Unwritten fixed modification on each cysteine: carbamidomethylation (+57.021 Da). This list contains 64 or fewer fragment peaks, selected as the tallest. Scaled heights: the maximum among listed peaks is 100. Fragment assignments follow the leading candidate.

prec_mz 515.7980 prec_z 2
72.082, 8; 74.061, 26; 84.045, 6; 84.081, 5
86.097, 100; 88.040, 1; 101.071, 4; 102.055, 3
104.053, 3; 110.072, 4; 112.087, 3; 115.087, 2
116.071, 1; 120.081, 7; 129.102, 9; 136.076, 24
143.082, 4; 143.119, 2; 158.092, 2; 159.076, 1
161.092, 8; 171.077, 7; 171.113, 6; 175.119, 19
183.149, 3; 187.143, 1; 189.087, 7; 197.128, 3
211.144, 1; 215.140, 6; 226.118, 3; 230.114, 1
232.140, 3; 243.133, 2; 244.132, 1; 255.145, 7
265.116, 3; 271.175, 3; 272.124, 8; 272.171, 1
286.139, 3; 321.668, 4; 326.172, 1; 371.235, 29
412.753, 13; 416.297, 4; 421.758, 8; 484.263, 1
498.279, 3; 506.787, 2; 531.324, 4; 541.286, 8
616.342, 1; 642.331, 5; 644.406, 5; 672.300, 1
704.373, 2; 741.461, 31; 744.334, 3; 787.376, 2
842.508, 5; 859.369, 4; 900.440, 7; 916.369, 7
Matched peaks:
mz,ion
175.119,y(1) +R
416.297,y(3) +KI
531.324,y(4) +D
644.406,y(5) +L
741.461,y(6) +P
371.235,y(6)++
842.508,y(7) +T
421.758,y(7)++
189.087,b(2) +TS
158.092,y(1)-NH3
271.175,y(2)-NH3
412.753,y(7)-H2O++
171.077,b(2)-H2O
272.124,b(3)-H2O
74.061,a(1)
161.092,a(2)
506.787,prec-H2O++
183.149,internal PL-CO
211.144,internal PL
286.139,internal STP
326.172,internal PLD
84.081,Imm-K-NH3
86.097,Imm-L/I
88.040,Imm-D
112.087,Imm-R-NH3
First choice: TSTPLDKIR
Match confidence: firm
Calculated mass: 1029.5819 Da; Precursor mass error: -0.4 ppm; Backbone bonds with an ion: 6 of 8; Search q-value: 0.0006; Organism: Caulobacter vibrioides; Precursor neutral mass: 1029.581 Da; Residues the ladder does not order: T1-S2, K7-I8

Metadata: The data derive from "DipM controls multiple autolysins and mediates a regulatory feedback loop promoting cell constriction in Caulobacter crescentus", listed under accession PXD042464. Taxonomy: Caulobacter vibrioides. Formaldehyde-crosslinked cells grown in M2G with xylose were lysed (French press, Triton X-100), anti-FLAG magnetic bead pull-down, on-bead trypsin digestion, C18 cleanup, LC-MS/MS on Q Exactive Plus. Sample details: strain: NA1000 derivative; material: cells; extract: anti-FLAG co-immunoprecipitation after formaldehyde crosslinking. Digest: trypsin. Instrument: Q Exactive Plus; fragmentation: HCD.